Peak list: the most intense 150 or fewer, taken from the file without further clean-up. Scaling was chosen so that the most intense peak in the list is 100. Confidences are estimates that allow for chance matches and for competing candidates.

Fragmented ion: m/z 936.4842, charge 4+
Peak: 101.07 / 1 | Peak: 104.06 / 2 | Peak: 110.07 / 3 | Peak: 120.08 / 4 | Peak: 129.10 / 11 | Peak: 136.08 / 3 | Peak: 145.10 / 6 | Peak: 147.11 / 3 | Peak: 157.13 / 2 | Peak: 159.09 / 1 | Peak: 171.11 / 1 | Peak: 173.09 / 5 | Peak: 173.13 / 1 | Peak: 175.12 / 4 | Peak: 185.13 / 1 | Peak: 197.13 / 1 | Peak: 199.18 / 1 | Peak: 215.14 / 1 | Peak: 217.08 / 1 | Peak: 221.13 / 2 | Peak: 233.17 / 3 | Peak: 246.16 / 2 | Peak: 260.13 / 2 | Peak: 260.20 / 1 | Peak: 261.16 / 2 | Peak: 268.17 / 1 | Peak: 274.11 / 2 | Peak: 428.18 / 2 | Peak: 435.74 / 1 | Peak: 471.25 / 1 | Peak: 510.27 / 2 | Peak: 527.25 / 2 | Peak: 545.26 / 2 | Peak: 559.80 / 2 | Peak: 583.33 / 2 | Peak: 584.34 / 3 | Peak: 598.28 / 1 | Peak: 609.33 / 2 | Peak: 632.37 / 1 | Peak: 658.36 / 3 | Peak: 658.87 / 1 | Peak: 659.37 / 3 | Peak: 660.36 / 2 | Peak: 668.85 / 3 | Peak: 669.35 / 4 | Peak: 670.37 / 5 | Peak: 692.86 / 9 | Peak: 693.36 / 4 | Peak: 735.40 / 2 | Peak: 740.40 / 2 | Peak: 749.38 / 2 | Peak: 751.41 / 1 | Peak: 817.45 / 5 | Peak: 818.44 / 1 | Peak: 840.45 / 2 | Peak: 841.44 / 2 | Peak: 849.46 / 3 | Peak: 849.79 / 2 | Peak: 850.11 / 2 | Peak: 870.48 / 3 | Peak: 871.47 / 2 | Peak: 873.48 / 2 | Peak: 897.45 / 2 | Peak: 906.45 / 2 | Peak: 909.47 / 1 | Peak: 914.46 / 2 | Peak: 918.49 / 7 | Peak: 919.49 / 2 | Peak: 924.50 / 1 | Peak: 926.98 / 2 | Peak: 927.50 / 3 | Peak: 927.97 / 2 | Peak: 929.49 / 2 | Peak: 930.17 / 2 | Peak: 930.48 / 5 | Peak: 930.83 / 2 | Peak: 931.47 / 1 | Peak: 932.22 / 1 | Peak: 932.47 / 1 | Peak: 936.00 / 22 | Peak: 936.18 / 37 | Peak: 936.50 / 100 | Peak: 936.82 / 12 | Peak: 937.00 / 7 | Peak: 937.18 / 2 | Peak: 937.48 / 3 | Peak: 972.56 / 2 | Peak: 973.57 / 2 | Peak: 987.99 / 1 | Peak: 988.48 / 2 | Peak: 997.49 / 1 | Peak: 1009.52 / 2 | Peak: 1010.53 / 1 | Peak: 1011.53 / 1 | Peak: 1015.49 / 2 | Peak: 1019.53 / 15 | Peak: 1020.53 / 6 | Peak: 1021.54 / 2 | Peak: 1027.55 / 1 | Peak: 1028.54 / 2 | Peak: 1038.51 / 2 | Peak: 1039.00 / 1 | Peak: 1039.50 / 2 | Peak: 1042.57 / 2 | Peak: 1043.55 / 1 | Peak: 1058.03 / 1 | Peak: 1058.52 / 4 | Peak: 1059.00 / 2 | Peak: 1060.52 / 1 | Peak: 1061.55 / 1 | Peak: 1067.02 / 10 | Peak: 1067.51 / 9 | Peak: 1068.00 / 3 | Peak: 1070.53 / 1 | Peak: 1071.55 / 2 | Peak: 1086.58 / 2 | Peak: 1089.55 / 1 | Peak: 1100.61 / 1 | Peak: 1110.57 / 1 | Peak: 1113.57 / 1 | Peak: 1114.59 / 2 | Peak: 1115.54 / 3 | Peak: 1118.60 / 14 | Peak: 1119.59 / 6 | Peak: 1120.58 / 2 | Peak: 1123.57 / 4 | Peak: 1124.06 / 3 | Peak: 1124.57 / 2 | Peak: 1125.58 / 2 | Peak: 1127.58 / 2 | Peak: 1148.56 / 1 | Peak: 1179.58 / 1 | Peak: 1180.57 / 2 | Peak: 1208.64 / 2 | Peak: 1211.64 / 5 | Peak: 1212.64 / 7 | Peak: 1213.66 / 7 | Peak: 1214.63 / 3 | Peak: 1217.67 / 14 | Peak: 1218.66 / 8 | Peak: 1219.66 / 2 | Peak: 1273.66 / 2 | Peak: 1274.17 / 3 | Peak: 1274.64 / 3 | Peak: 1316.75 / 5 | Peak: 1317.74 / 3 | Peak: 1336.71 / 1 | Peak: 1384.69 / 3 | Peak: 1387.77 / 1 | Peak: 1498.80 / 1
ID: TASEGVAANLLKNDLLGTDNEDNAVVVTTFSSHIAR (firm)
Formula: C159H260N46O58
Calculated monoisotopic mass: 3741.8810 Da
Explained intensity: 32%
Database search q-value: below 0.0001
Residues the ladder does not order: E4-V6, A7-L10, K12-D14, N20-D22, S32-I34
Peak assignments: 110.07 imm. H, 120.08 imm. F, 145.10 a2, 157.13 int(IA-CO), 171.11 int(VA), 173.09 b2, 175.12 y1, 185.13 int(IA), 217.08 int(SE), 246.16 y2, 260.13 b3, 274.11 int(SEG), 428.18 b5-H2O, 510.27 y9^2+, 527.25 b6-H2O, 545.26 b6, 559.80 y10^2+, 583.33 y5, 598.28 b7-H2O, 609.33 y11^2+, 658.87 y12^2+, 670.37 y6, 692.86 b14^2+, 693.36 b14^2+ M+1, 740.40 b15-H2O^2+, 749.38 y21^3+, 751.41 y14^2+, 817.45 y7, 914.46 b10, 918.49 y8, 919.49 y8 M+1, 930.48 y17^2+, 932.22 precursor-NH3^4+, 932.47 precursor-NH3^4+ M+1, 987.99 y18^2+, 988.48 y18^2+ M+1, 1019.53 y9, 1020.53 y9 M+1, 1021.54 y9 M+2, 1027.55 b11, 1038.51 y19^2+, 1058.03 y20-H2O^2+, 1058.52 y20-NH3^2+, 1067.02 y20^2+, 1100.61 y10-H2O, 1118.60 y10, 1123.57 y21^2+, 1214.63 y35^3+, 1217.67 y11, 1316.75 y12, 1387.77 y13

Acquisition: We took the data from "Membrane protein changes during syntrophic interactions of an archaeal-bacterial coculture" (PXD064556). The study covers Nitratidesulfovibrio vulgaris str. Hildenborough and Methanococcus maripaludis S2. Sample details: material: whole cells; medium: CCMA medium, anaerobic, 37 °C; time: stationary phase. Protease: trypsin. Fragment spectra were generated by HCD and measured on Orbitrap Exploris 480.